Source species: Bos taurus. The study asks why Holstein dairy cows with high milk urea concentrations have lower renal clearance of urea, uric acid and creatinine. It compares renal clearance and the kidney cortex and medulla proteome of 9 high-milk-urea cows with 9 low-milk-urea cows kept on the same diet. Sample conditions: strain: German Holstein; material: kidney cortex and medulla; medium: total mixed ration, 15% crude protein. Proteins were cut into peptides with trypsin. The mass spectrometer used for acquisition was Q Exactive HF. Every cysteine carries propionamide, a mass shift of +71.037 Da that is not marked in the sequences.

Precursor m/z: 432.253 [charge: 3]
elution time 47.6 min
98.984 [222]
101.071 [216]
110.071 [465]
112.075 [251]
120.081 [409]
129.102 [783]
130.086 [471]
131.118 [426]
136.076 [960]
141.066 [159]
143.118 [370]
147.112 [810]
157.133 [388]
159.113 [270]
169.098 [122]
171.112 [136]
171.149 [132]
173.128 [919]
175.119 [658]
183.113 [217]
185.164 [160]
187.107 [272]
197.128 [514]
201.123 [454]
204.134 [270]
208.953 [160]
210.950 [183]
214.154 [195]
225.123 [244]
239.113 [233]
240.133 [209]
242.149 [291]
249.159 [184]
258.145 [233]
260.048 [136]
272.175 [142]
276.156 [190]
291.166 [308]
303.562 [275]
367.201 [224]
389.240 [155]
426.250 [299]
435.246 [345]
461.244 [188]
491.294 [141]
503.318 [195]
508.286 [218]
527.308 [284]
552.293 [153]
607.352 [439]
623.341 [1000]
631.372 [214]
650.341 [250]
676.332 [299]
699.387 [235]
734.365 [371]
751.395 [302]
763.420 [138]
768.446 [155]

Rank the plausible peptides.
QLAITHQVLSGK
Reliability: confident
Not ruled out: none found

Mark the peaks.
101.071 -> a1; 110.071 -> immonium H; 129.102 -> y1-H2O; 130.086 -> y1-NH3; 147.112 -> y1; 187.107 -> y2-NH3; 204.134 -> y2; 214.154 -> a2; 225.123 -> b2-NH3; 240.133 -> int(LSG-H2O); 242.149 -> b2; 258.145 -> int(LSG); 291.166 -> y3; 426.250 -> parent-H2O 3+; 435.246 -> y8 2+; 503.318 -> y5; 527.308 -> y10 2+; 631.372 -> y6; 768.446 -> y7

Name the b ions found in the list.
b2.

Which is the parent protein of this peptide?
UPF0696 protein C11orf68 homolog (A4IFA8), residues 158 to 169.